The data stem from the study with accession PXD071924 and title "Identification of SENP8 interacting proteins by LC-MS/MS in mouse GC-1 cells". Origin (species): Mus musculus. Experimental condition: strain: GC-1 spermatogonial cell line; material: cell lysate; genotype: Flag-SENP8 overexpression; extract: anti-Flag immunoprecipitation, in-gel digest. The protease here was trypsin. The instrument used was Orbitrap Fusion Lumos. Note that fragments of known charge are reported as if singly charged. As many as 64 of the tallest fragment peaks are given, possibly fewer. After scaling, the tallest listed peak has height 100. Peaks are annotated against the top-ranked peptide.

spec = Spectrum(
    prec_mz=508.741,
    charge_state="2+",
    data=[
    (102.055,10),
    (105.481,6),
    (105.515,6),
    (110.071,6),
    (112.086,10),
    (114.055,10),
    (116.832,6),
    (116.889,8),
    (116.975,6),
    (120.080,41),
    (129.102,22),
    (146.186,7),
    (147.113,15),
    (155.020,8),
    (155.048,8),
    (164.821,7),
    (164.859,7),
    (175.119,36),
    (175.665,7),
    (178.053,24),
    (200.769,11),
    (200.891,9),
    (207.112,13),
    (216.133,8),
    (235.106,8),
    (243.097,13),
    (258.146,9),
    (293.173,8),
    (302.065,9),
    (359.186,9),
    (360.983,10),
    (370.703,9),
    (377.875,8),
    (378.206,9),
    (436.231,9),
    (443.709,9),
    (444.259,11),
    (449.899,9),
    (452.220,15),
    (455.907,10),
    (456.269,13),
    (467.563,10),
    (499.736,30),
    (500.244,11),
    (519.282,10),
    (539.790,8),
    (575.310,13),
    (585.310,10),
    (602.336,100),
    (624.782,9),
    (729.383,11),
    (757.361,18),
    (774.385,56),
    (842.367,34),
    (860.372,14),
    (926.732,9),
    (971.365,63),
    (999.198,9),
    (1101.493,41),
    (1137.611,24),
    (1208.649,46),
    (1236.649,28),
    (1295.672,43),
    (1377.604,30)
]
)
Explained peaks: 175.119 y1 +R, 602.336 y5, 359.186 y6^2+ +D, 774.385 y7 +G, 452.220 y8^2+ +E, 114.055 b1 +(ac)-A, 243.097 b2 +E, 842.367 b8, 456.269 y4-17, 585.310 y5-17, 757.361 y7-17, 443.709 y8-17^2+, 499.736 parent-18^2+, 102.055 imm E, 112.086 imm R-17
Likeliest peptide: (ac)-AEGDEAARR
Estimated confidence: near certain, 98%
Modified residues: acetylation on the N-terminus | Formula: C39H65N15O17 | Calculated mass: 1015.4683 Da | From protein: Atlastin-2 (Atl2, Q6PA06) | Protein positions: 2-10 | Observed mass: 1015.467 Da | Residues the ladder does not order: E5-R8